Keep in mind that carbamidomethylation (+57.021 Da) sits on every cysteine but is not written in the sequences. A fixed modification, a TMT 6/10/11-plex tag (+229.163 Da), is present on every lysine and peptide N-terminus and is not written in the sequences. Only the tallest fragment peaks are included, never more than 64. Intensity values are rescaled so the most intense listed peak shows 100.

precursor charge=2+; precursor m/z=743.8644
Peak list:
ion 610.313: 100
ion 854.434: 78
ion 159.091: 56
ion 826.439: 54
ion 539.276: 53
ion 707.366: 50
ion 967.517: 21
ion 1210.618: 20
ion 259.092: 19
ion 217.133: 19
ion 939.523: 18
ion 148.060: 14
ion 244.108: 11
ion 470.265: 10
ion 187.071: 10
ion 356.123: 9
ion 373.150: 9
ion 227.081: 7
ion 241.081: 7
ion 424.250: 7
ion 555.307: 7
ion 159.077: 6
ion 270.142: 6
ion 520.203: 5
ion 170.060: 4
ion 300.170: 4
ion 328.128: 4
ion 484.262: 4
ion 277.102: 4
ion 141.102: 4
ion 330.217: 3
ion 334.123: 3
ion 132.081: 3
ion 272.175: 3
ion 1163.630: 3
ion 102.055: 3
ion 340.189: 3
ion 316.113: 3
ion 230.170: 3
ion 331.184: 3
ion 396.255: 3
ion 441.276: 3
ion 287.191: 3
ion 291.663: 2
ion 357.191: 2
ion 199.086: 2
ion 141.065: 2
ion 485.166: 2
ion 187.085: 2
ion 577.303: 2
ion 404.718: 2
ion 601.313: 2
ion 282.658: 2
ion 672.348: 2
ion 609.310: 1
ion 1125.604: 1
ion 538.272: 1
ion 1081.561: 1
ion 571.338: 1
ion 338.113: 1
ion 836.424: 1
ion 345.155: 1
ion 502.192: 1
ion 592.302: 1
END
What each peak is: 148.060 [y1]; 277.102 [y2]; 334.123 [y3]; 520.203 [y4]; 287.191 [b1]; 424.250 [b2]; 539.276 [b3]; 610.313 [b4]; 707.366 [b5]; 854.434 [b6]; 967.517 [b7]; 484.262 [b7++]; 577.303 [b8++]; 1210.618 [b9]; 259.092 [y2-H2O]; 316.113 [y3-H2O]; 502.192 [y4-H2O]; 592.302 [b4-H2O]; 836.424 [b6-H2O]; 396.255 [a2]; 826.439 [a6]; 939.523 [a7]; 159.077 [int. DA-CO]; 187.071 [int. DA]; 244.108 [int. WG]; 272.175 [int. IW-CO]; 300.170 [int. IW]; 357.191 [int. IWG]; 373.150 [int. WGE]; 601.313 [int. PFIWG]; 102.055 [immonium E]; 159.091 [immonium W]; 230.170 [cleaved tag]
Leading candidate: GHDAPFIWGEE (99%)
PTMs: only the fixed ones | Chemical formula: C66[13C]4H96N15[15N]O20 | Calculated monoisotopic mass: 1485.7091 Da | Mass error: +3.4 ppm | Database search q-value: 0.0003 | Taxon: Nematostella vectensis

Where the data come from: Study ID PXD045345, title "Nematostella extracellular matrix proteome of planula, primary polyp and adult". Derived from Nematostella vectensis. Experimental condition: material: decellularized mesoglea (extracellular matrix). Proteins were proteolysed with trypsin. Measurements were performed with Q Exactive as the instrument.